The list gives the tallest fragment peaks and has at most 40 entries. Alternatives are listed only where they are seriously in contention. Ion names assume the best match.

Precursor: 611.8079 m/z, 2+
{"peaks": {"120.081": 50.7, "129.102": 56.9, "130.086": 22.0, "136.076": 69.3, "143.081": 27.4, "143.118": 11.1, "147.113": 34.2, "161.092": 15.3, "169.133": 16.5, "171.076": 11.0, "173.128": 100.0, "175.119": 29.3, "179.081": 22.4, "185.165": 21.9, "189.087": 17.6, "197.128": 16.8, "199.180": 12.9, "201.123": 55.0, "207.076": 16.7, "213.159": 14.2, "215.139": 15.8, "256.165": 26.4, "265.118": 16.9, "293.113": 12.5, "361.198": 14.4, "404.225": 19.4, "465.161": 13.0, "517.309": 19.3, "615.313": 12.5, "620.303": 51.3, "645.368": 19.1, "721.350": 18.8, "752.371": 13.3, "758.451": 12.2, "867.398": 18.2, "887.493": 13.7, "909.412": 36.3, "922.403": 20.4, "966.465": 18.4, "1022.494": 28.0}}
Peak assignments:
175.119,y1
404.225,y4
517.309,y5
645.368,y6
758.451,y7
887.493,y8
207.076,b1
465.161,b3
179.081,a1
136.076,imm(Y)
Top hit: [Carbamyl]-YEELQITAGR
Assignment confidence: 0.90
Competing matches: n/a
Modified residues: carbamylation on the N-terminus
Theoretical neutral mass: 1221.5990 Da
Precursor error: +1.9 ppm
Matched intensity: 23%
Measured neutral mass: 1221.601 Da
Stretches of unproven order: T7-G9

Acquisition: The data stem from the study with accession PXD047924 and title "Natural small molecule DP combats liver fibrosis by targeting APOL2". organism=Homo sapiens. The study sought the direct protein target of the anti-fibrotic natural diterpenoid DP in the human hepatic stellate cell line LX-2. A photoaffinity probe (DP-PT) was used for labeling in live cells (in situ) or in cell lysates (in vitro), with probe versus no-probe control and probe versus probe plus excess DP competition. Sample conditions: strain: LX-2; material: hepatic stellate cell lysate (in vitro labeling); comparison: 10 µM DP-PT probe versus 10 µM DP-PT probe plus 50 µM DP. The enzyme used for digestion was trypsin. Precursors were fragmented using HCD; instrument: Q Exactive.